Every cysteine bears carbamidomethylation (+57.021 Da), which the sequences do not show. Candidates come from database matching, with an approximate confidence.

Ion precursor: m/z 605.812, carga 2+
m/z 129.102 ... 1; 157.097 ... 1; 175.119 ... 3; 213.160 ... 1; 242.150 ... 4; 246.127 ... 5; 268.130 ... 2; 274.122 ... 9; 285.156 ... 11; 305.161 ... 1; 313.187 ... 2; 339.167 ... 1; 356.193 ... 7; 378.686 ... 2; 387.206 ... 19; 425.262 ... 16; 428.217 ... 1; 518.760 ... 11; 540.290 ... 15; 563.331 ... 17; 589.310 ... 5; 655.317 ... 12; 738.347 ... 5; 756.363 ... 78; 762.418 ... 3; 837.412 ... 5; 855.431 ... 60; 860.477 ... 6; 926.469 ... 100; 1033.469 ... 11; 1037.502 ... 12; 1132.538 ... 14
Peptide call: (+43.01)-LQAVTDDHIR, very likely
Modified residues: carbamylation on the N-terminus
Monoisotopic mass: 1209.6102 Da
Intensity explained: 77%
Backbone bonds with an ion: 8 of 9
From protein: Flavin reductase (NADPH) (BLVRB, P30043)
Protein's organism: Homo sapiens
Measured neutral mass: 1209.609 Da
Order taken from the database: H8-I9
Labelled peaks:
129.102  a_1
157.097  b_1
175.119  y_1
268.130  b_2-NH3
285.156  b_2
339.167  b_3-NH3
356.193  b_3
378.686  y_6²⁺
425.262  y_3
428.217  y_7²⁺
518.760  b_9²⁺
540.290  y_4
655.317  y_5
738.347  y_6-H2O
756.363  y_6
855.431  y_7
926.469  y_8
1037.502  y_9-NH3

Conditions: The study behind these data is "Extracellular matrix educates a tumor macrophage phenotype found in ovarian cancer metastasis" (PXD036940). Taxonomy: Homo sapiens. Sample details: clinical group: ovarian cancer metastasis; extract: ECM enrichment, urea solubilization, trypsin digest. Digest: trypsin. Measurements were performed with Q Exactive as the instrument.